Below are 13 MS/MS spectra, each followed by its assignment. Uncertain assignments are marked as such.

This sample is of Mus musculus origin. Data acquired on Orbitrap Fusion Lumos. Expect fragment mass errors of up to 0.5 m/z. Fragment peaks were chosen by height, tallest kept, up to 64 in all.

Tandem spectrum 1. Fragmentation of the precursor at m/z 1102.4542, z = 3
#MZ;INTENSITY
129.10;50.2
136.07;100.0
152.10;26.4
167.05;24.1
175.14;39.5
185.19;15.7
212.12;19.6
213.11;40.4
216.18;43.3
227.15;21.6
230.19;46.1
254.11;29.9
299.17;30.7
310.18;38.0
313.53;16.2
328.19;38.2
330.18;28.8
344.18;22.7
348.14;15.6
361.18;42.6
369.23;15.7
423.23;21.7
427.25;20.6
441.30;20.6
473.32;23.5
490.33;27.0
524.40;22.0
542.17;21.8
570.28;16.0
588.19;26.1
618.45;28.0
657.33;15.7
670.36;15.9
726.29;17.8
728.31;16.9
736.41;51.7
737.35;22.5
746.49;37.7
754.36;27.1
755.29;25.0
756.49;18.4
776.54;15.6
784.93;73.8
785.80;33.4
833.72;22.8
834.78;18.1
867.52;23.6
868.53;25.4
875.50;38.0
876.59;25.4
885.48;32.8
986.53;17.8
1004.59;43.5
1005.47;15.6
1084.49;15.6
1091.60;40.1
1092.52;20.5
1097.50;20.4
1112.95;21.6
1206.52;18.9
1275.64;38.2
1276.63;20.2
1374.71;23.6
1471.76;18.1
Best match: NTTKPETIPDMEDS[+79.9663]PPVS[+79.9663]DSEEQQESVR, probability 0.95
Fragment annotation: 784.93 is y14-H3PO4++ | 1004.59 is y8 | 216.18 is b2 | 361.18 is y3 | 1091.60 is y9 | 175.14 is y1 | 1275.64 is y11-H3PO4 | 875.50 is y7 | 746.49 is y6 | 885.48 is b8 | 299.17 is b3-H2O | 618.45 is y5 | 754.36 is b7-H2O | 490.33 is y4 | 876.59 is y7 13C | 867.52 is b8-H2O | 1374.71 is y12-H3PO4 | 473.32 is y4-NH3 | 344.18 is y3-NH3 | 524.40 is b5-H2O | 427.25 is b4-H2O | 1092.52 is y9 13C | 1097.50 is b10 | 1276.63 is y11-H3PO4 13C | 1206.52 is y10 | 1471.76 is y13-H3PO4 | 986.53 is y8-H2O | 1005.47 is y8 13C

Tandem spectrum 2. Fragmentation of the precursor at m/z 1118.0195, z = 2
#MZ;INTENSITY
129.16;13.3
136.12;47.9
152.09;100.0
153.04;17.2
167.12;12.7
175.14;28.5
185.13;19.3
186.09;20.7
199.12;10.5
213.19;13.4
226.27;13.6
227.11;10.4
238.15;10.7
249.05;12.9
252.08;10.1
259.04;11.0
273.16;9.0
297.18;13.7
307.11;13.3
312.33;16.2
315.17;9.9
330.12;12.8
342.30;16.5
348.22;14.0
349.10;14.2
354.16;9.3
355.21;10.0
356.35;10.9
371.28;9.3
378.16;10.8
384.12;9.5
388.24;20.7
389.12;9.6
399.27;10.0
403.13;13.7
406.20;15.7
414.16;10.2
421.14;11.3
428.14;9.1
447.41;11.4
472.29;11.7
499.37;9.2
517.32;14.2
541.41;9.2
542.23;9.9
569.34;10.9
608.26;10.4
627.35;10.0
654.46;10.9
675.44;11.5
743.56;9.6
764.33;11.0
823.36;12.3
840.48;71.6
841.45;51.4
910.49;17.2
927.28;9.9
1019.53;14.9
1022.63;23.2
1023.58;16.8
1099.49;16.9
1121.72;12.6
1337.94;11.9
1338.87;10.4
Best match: unidentified

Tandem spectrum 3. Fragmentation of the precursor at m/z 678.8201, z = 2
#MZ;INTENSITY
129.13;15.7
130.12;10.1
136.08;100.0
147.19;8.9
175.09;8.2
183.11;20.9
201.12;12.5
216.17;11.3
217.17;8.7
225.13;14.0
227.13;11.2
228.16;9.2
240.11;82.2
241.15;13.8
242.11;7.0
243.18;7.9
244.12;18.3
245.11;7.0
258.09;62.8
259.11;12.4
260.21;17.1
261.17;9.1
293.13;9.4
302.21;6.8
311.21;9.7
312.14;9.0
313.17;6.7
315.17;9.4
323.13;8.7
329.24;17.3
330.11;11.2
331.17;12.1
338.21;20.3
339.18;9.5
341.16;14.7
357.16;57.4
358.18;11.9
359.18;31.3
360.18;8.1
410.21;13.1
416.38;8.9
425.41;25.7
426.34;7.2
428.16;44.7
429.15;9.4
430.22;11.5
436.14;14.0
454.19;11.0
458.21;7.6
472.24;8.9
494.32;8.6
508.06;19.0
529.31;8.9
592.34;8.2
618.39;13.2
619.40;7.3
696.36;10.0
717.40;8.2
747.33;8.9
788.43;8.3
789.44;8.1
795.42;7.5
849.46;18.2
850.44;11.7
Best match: unassigned

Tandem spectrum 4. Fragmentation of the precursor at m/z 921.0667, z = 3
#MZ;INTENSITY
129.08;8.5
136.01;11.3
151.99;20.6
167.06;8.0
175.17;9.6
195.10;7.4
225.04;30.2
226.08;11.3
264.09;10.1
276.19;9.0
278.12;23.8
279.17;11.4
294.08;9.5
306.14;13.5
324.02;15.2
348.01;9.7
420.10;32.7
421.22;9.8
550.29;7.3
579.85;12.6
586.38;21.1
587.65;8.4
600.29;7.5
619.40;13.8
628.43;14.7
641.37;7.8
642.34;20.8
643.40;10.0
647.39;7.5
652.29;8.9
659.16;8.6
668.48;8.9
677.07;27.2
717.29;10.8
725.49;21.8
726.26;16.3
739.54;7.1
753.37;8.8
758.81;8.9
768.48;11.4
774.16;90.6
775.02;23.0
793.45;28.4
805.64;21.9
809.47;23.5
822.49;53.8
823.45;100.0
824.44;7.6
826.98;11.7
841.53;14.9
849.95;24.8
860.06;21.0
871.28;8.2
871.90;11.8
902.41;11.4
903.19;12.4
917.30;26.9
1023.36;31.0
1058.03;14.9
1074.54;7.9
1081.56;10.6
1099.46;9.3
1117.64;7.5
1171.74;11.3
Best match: SHS[+79.9663]GTS[+79.9663]PDNTAPPPPPPRPQPSHSR, probability 0.65 / S[+79.9663]HSGTS[+79.9663]PDNTAPPPPPPRPQPSHSR, probability 0.20 / SHSGT[+79.9663]S[+79.9663]PDNTAPPPPPPRPQPSHSR, probability 0.10
These differ only in where the modification sits.
Fragment annotation, taking the likeliest candidate: 774.16 is y14++ | 1023.36 is y19++ | 225.04 is b2 or b4++ | 793.45 is b15-H2O++ | 677.07 is y12++ | 917.30 is y17++ | 809.47 is y15++ | 725.49 is y13++ | 860.06 is y16++ | 628.43 is y11++ | 579.85 is y10++ | 717.29 is b6 | 175.17 is y1 | 294.08 is b3-H3PO4 | 1117.64 is b11-H3PO4 | 550.29 is b5

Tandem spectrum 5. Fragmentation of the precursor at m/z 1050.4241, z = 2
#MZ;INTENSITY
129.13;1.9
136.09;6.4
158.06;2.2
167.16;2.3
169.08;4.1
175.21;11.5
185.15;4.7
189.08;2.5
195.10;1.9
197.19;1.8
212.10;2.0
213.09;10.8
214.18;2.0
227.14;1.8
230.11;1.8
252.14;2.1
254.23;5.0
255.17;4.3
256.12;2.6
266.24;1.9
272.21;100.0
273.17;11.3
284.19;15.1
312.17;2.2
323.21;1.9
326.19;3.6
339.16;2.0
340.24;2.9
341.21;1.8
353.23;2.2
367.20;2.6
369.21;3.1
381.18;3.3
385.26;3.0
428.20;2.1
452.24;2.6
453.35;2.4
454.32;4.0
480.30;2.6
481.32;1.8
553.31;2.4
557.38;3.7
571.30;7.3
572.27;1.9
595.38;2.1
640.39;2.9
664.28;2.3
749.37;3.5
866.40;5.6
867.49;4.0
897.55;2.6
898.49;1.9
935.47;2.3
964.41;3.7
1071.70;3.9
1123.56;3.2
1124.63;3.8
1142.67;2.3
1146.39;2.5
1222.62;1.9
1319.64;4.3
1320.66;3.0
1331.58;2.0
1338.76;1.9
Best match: TSLPDAPVGMS[+79.9663]PES[+79.9663]PSDPR, probability 0.90
Fragment annotation: 272.21 is y2 | 284.19 is b3-H2O | 175.21 is y1 | 571.30 is y5 | 866.40 is y8-H3PO4 | 254.23 is y2-H2O | 1319.64 is y11 | 964.41 is y8 | 557.38 is a6 | 381.18 is b4-H2O | 369.21 is y3-H2O | 640.39 is y6-H3PO4 | 189.08 is b2 | 553.31 is y5-H2O | 158.06 is y1-NH3 | 572.27 is y5 13C

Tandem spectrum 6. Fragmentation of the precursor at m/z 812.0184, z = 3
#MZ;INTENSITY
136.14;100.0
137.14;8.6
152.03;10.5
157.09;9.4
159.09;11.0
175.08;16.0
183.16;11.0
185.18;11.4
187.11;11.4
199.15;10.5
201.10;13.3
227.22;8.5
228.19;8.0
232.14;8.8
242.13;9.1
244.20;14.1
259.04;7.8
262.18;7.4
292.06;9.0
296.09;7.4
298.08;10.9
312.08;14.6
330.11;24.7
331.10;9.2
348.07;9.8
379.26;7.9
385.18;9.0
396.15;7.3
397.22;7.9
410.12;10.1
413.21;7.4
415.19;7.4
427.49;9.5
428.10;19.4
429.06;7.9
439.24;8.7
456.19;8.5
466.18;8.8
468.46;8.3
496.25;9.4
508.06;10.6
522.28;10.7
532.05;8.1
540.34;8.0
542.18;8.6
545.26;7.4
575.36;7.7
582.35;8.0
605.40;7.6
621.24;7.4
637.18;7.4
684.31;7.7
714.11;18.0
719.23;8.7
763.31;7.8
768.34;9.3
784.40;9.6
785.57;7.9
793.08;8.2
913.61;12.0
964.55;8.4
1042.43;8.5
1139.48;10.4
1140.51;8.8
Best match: no reliable match

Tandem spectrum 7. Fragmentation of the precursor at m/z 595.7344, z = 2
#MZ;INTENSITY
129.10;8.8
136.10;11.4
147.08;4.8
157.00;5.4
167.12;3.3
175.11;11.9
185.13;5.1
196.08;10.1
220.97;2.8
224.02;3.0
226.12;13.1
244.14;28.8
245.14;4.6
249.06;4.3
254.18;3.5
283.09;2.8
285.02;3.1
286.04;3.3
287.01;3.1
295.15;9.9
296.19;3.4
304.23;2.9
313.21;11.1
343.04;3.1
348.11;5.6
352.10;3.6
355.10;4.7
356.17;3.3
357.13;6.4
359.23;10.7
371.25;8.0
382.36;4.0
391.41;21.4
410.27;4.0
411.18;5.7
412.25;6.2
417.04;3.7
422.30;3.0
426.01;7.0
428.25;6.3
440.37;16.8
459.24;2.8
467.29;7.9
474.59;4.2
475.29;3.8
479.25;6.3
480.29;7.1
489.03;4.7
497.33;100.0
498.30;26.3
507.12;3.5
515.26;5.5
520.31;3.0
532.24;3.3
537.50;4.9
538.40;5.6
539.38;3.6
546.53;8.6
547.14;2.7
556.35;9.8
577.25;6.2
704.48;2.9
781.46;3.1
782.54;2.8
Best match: GSS[+79.9663]PKQS[+79.9663]PSR, probability 0.90 / GS[+79.9663]SPKQS[+79.9663]PSR, probability 0.05
These differ only in where the modification sits.
Fragment annotation, taking the likeliest candidate: 244.14 is y2-H2O | 440.37 is y7++ | 175.11 is y1 | 359.23 is y3 | 556.35 is y5-H3PO4 | 428.25 is y4-H3PO4 | 781.46 is y7-H3PO4

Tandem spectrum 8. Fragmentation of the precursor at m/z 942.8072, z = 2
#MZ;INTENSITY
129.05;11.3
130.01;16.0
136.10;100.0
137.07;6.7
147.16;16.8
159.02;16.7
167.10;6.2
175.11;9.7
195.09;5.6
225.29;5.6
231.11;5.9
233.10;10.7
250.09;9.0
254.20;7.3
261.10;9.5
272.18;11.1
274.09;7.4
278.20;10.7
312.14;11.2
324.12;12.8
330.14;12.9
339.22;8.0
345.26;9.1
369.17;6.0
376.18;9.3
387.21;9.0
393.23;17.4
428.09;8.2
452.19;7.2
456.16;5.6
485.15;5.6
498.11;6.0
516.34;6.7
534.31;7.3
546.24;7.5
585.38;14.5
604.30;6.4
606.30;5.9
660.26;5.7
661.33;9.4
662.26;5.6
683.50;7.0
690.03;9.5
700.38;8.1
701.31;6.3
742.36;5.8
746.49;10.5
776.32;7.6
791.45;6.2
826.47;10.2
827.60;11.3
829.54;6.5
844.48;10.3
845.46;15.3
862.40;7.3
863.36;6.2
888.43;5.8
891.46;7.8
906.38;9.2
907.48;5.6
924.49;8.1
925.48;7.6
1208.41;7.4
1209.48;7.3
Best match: YNDWSDDDDDS[+79.9663]NESK, probability 0.60 / YNDWSDDDDDSNES[+79.9663]K, probability 0.35
These differ only in where the modification sits.
Fragment annotation, taking the likeliest candidate: 393.23 is b3 | 147.16 is y1 | 159.02 is Imm-W | 130.01 is y1-NH3 | 129.05 is y1-H2O | 278.20 is b2 | 261.10 is b2-NH3 | 661.33 is y6-H3PO4 | 376.18 is b3-NH3 | 345.26 is y3-H2O | 250.09 is a2 | 891.46 is y8-H3PO4 | 776.32 is y7-H3PO4 | 546.24 is y5-H3PO4 | 1208.41 is y11-H3PO4 | 742.36 is y6-NH3

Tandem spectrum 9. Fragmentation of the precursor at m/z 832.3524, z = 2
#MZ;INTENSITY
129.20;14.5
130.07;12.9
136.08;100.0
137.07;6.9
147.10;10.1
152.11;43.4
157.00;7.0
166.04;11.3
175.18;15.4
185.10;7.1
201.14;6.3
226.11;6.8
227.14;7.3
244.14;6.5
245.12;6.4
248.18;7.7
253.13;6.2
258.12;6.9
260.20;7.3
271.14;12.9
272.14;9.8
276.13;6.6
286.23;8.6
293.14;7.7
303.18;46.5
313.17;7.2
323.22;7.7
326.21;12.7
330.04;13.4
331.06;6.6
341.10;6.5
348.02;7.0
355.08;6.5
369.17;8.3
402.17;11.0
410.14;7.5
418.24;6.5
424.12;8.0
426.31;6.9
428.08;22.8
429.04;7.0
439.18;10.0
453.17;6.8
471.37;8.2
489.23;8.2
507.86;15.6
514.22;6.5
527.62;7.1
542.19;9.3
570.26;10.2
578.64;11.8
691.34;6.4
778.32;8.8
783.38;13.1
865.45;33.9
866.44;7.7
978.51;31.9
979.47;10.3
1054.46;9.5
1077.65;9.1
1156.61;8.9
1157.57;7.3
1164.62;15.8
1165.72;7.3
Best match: SGS[+79.9663]GMSVISSSSVDQR, probability 0.50 / S[+79.9663]GSGMSVISSSSVDQR, probability 0.45
These differ only in where the modification sits.
Fragment annotation, taking the likeliest candidate: 303.18 is y2 | 865.45 is y8 | 978.51 is y9 | 1164.62 is y11 | 175.18 is y1 | 783.38 is precursor-H3PO4++ | 271.14 is b4-H3PO4 | 402.17 is b5-H3PO4 | 979.47 is y9 13C | 1077.65 is y10 | 778.32 is y7 | 286.23 is y2-NH3 | 369.17 is b4 | 489.23 is b6-H3PO4 | 866.44 is y8 13C | 1165.72 is y11 13C | 341.10 is a4 | 418.24 is y3 | 691.34 is y6

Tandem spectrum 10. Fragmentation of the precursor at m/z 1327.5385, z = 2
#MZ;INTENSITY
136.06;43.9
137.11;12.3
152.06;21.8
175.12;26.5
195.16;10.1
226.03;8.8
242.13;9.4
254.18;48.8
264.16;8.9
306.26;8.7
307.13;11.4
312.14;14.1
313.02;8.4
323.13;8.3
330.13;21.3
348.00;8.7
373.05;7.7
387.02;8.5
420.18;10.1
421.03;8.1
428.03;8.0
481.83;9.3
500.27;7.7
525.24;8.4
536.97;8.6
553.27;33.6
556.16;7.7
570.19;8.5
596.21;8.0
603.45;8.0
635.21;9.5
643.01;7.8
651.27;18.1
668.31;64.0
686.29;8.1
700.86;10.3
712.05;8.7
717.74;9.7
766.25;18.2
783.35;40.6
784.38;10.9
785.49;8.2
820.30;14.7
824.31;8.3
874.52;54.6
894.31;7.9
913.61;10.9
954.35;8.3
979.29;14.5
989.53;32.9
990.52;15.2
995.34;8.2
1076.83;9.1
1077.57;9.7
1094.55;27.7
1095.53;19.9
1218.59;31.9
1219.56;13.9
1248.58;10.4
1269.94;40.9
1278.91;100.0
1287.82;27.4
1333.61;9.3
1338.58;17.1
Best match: RPSPDDDLT[+79.9663]DEDNDDMQLQAQR, probability 0.99
Fragment annotation: 1278.91 is precursor-H3PO4++ | 668.31 is b6 | 874.52 is y7 | 254.18 is b2 | 783.35 is b7 | 553.27 is b5 | 989.53 is y8 | 1218.59 is y10 | 1094.55 is b10-H3PO4 | 175.12 is y1 | 1095.53 is b10-H3PO4 13C | 766.25 is b7-NH3 | 651.27 is b6-NH3 | 1338.58 is b12-H3PO4 | 990.52 is y8 13C | 1219.56 is y10 13C | 784.38 is b7 13C | 420.18 is b4-H2O | 1077.57 is b9 | 1333.61 is y11 | 525.24 is a5 | 323.13 is b3-H2O

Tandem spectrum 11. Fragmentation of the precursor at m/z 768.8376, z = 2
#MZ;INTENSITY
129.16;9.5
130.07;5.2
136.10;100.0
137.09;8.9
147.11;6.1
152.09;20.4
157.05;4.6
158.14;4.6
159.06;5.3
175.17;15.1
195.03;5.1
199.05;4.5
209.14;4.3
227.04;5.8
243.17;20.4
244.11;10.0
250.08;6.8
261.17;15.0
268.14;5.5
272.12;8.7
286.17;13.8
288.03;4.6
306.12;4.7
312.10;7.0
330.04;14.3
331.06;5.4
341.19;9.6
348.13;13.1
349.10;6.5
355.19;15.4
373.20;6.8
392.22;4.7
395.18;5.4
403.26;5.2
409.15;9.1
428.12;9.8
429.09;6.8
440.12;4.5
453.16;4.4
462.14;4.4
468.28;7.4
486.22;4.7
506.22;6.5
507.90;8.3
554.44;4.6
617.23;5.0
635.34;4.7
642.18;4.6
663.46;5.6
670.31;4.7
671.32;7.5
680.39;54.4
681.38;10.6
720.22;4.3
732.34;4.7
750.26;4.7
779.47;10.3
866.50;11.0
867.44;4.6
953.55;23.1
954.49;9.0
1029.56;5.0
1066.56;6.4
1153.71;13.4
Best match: S[+79.9663]SESLSSVPSSPHR, probability 0.50 / SS[+79.9663]ESLSSVPSSPHR, probability 0.30 / SSES[+79.9663]LSSVPSSPHR, probability 0.15
These differ only in where the modification sits.
Fragment annotation, taking the likeliest candidate: 680.39 is y6 | 953.55 is y9 | 175.17 is y1 | 286.17 is b3-H3PO4 | 1153.71 is y11 | 866.50 is y8 | 681.38 is y6 13C | 779.47 is y7 | 409.15 is y3 | 671.32 is b6 | 312.10 is y2 | 373.20 is b4-H3PO4 | 1066.56 is y10 | 227.04 is a2 | 663.46 is y6-NH3 | 486.22 is b5-H3PO4 | 392.22 is y3-NH3 | 867.44 is y8 13C | 158.14 is y1-NH3 | 157.05 is b2-H3PO4 | 453.16 is b4-H2O

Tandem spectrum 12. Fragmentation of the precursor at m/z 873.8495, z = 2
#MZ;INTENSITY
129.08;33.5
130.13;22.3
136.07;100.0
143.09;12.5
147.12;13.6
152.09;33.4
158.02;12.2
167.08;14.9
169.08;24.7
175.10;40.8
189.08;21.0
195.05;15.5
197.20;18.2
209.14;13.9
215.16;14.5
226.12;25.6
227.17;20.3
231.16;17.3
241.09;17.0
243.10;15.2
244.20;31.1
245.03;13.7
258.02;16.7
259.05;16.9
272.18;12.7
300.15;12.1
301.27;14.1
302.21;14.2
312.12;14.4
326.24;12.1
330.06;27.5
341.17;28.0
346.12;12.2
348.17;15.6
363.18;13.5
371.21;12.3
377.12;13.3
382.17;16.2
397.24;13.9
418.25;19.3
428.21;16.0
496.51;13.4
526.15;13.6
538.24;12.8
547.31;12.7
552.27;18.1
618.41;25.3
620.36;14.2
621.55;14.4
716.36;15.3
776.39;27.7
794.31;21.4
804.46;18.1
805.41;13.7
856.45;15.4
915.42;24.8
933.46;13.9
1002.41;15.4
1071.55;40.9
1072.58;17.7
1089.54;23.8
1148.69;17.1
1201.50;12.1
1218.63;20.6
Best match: MGLEESS[+79.9663]EGEAEGSVR, probability 0.80 / MGLEES[+79.9663]SEGEAEGSVR, probability 0.20
These differ only in where the modification sits.
Fragment annotation, taking the likeliest candidate: 175.10 is y1 | 618.41 is y6 | 1089.54 is y11-H3PO4 | 189.08 is b2 | 1218.63 is y12-H3PO4 | 418.25 is y4 | 804.46 is y8 | 1002.41 is y10-H3PO4 | 716.36 is b7-H3PO4 | 302.21 is b3 | 933.46 is y9 | 547.31 is y5

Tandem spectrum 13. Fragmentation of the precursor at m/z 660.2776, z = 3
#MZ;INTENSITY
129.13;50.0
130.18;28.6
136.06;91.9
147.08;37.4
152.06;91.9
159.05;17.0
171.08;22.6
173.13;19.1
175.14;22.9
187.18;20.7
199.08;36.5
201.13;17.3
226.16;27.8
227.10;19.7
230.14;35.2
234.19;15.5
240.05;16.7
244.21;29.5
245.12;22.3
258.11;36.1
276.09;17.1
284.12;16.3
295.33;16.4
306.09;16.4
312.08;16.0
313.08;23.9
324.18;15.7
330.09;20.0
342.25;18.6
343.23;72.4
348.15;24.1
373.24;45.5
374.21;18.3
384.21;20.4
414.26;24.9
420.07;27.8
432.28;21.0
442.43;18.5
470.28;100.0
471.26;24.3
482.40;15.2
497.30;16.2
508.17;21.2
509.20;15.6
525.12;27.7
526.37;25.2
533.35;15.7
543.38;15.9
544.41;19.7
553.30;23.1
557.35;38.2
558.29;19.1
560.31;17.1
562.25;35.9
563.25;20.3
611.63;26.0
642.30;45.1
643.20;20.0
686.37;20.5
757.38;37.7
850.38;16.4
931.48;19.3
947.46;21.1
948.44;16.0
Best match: TPS[+79.9663]PKEEDEEAESPPEK, probability 0.90 / T[+79.9663]PSPKEEDEEAESPPEK, probability 0.05
These differ only in where the modification sits.
Fragment annotation, taking the likeliest candidate: 470.28 is y4 | 129.13 is y1-H2O | 373.24 is y3 | 557.35 is y5 | 757.38 is y7 | 147.08 is y1 | 199.08 is b2 | 258.11 is y2-H2O | 471.26 is y4 13C | 348.15 is b3-H2O | 171.08 is a2 | 508.17 is y9++ | 187.18 is y3++ | 686.37 is y6 | 276.09 is y2